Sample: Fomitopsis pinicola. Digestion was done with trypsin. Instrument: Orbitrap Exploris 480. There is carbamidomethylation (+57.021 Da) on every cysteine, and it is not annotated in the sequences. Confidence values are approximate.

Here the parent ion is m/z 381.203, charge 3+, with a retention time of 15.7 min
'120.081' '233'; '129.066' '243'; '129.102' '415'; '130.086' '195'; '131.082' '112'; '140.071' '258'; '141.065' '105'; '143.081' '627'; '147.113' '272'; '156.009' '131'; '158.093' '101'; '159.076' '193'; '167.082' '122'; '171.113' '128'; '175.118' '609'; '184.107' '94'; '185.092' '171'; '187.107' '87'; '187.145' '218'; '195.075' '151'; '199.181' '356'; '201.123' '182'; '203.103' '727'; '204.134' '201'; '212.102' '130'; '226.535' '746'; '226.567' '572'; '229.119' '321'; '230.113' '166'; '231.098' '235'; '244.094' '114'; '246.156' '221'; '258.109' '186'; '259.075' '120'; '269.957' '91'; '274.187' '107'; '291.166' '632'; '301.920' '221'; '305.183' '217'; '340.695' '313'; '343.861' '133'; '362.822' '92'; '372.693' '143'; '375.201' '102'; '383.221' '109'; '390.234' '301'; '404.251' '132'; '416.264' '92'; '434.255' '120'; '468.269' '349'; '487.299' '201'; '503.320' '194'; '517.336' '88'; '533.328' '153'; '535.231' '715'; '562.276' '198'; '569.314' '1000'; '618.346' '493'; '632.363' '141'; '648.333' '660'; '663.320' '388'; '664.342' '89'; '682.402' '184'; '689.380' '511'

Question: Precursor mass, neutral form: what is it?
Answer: It comes to 1140.587 Da, via (m/z − 1.00728) × 3.

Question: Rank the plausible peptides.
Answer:
1. TEAGTITGHVR (secure, 99%)

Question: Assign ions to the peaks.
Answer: 158.093 is y1-NH3; 175.118 is y1; 203.103 is a2; 212.102 is internal AGT-H2O; 230.113 is internal AGT; 231.098 is b2; 258.109 is internal EAG; 274.187 is y2; 375.201 is prec-H2O+++; 383.221 is y7-H2O++; 468.269 is y4; 569.314 is y5; 682.402 is y6

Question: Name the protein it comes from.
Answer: Coatomer subunit beta (FOMPIDRAFT_1159068, S8FZ77, Fomitopsis schrenkii), residues 917 to 927.